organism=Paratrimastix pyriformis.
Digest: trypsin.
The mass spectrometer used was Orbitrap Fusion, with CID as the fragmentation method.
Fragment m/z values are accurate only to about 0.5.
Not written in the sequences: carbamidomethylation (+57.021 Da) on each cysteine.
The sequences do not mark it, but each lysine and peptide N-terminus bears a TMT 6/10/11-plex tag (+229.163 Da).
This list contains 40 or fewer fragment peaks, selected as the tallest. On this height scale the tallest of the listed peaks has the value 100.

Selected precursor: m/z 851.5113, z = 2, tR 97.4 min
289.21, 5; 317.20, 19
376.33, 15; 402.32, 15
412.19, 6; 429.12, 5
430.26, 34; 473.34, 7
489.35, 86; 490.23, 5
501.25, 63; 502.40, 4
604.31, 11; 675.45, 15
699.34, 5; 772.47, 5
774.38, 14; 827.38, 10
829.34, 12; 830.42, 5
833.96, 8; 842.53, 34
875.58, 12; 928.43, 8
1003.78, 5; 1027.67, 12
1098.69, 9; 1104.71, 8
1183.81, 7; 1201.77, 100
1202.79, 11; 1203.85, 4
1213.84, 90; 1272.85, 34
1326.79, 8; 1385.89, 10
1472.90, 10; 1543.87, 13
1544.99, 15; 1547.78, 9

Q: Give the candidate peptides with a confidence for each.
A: SIAPTQTVADLK (prob. 99%)

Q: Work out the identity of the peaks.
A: a1 (289.21) | b1 (317.20) | y1 (376.33) | a2 (402.32) | b2-H2O (412.19) | b2 (430.26) | a3 (473.34) | y2 (489.35) | y2 isotope (490.23) | b3 (501.25) | y3 (604.31) | y4 (675.45) | b5 (699.34) | y5 (774.38) | b6 (827.38) | parent-H2O++ (842.53) | y6 (875.58) | b7 (928.43) | y7 (1003.78) | b8 (1027.67) | b9 (1098.69) | y8 (1104.71) | y9-H2O (1183.81) | y9 (1201.77) | y9 isotope (1202.79) | b10 (1213.84) | y10 (1272.85) | b11 (1326.79) | y11 (1385.89)

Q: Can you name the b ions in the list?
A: b1, b2, b3, b5, b6, b7, b8, b9, b10 and b11.

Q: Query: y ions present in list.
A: y1, y2, y3, y4, y5, y6, y7, y8, y9, y10 and y11.

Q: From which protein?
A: Very-long-chain enoyl-CoA reductase (PAPYR_5589, A0ABQ8UJM7), residues 29 to 40; it is shared, with other genes numbering 1.